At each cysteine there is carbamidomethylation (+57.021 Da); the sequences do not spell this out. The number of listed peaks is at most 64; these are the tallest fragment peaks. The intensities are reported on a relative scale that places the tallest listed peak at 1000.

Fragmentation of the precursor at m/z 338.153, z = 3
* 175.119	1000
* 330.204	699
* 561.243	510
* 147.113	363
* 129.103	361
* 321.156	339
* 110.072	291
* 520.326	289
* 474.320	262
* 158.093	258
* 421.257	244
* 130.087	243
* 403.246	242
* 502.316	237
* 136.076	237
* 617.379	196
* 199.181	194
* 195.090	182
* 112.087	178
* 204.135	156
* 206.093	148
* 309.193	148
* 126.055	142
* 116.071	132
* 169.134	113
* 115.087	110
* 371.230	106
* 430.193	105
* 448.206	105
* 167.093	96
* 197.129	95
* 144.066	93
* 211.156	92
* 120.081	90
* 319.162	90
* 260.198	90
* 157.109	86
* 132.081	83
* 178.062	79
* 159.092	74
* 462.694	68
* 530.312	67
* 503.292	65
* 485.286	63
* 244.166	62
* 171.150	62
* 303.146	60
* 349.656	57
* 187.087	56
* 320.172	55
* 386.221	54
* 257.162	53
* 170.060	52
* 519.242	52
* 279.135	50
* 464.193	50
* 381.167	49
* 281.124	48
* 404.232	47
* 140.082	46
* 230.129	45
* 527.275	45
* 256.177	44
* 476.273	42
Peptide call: AWGHPCER
Certainty: confident, 98%
Formula: C43H61N15O12S | Calculated monoisotopic mass: 1011.4345 Da | Bond coverage: 4 of 7 | Residues the ladder does not order: A1-G3, C6-E7
Fragment matches: 175.119 y1; 464.193 y3; 561.243 y4; 281.124 y4^2+; 349.656 y5^2+; 157.109 y1-H2O; 158.093 y1-NH3; 462.694 y7-NH3^2+; 230.129 a2; 381.167 internal-WGH; 110.072 Imm-H; 112.087 Imm-R-NH3; 159.092 Imm-W

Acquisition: The biological material was derived from Bombyx mori. Recorded for this sample: material: whole animal; time: pupa, day 3 post-pupation; stage: pupa. Proteolysis: trypsin. Mass spectrometer Orbitrap Exploris 480, fragmentation HCD.